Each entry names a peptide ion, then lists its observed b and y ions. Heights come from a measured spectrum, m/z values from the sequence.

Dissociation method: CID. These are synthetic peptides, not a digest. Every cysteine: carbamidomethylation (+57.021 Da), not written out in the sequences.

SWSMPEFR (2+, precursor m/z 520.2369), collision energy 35
mz[175.1190]=0.025 <y1>
mz[274.1186]=0.519 <b2>
mz[322.1874]=0.038 <y2>
mz[361.1506]=0.089 <b3>
mz[451.2299]=0.013 <y3>
mz[476.7209]=0.051 <y7^2+>
mz[492.1911]=0.380 <b4>
mz[548.2827]=0.481 <y4>
mz[679.3232]=0.127 <y5>
mz[766.3552]=1.000 <y6>
mz[865.3549]=0.013 <b7>

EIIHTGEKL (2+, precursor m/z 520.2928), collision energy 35
mz[243.1339]=0.500 <b2>
mz[260.1969]=0.250 <y2>
mz[342.6874]=0.375 <y6^2+>
mz[390.6980]=0.250 <b7^2+>
mz[399.2294]=0.500 <y7^2+>
mz[446.2609]=0.500 <y4>
mz[454.7455]=0.750 <b8^2+>
mz[455.7715]=0.500 <y8^2+>
mz[493.2769]=0.625 <b4>
mz[547.3086]=0.750 <y5>
mz[594.3246]=0.125 <b5>
mz[684.3675]=1.000 <y6>
mz[780.3887]=0.500 <b7>
mz[797.4516]=0.875 <y7>
mz[908.4836]=0.250 <b8>

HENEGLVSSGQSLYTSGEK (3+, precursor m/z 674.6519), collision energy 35
mz[267.1088]=0.020 <b2>
mz[276.1554]=0.020 <y2>
mz[284.1115]=0.030 <b5^2+>
mz[333.1768]=0.250 <y3>
mz[340.6536]=0.020 <b6^2+>
mz[342.6636]=0.030 <y6^2+>
mz[381.1517]=0.020 <b3>
mz[390.1878]=0.380 <b7^2+>
mz[399.2056]=0.020 <y7^2+>
mz[420.2089]=0.340 <y4>
mz[433.7038]=0.200 <b8^2+>
mz[442.7216]=0.050 <y8^2+>
mz[477.2198]=0.030 <b9^2+>
mz[505.7305]=0.110 <b10^2+>
mz[506.7509]=0.130 <y9^2+>
mz[510.1943]=0.070 <b4>
mz[521.2566]=0.410 <y5>
mz[535.2617]=0.100 <y10^2+>
mz[567.2158]=0.060 <b5>
mz[569.7598]=0.270 <b11^2+>
mz[578.7776]=0.210 <y11^2+>
mz[613.2758]=0.740 <b12^2+>
mz[622.2937]=0.420 <y12^2+>
mz[680.2998]=0.370 <b6>
mz[684.3199]=1.000 <y6>
mz[751.3495]=0.410 <b14^2+>
mz[756.8807]=0.030 <y15^2+>
mz[779.3682]=0.780 <b7>
mz[797.4039]=0.530 <y7>
mz[801.8734]=0.400 <b15^2+>
mz[821.4020]=0.020 <y16^2+>
mz[845.3893]=0.260 <b16^2+>
mz[866.4003]=0.380 <b8>
mz[873.9001]=0.030 <b17^2+>
mz[878.4234]=0.020 <y17^2+>
mz[884.4360]=0.530 <y8>
mz[938.4214]=0.590 <b18^2+>
mz[942.9447]=0.010 <y18^2+>
mz[953.4323]=0.080 <b9>
mz[1010.4537]=0.080 <b10>
mz[1012.4946]=0.180 <y9>
mz[1069.5160]=0.200 <y10>
mz[1138.5123]=0.100 <b11>
mz[1156.5481]=0.100 <y11>
mz[1225.5443]=0.060 <b12>
mz[1243.5801]=0.090 <y12>
mz[1338.6284]=0.020 <b13>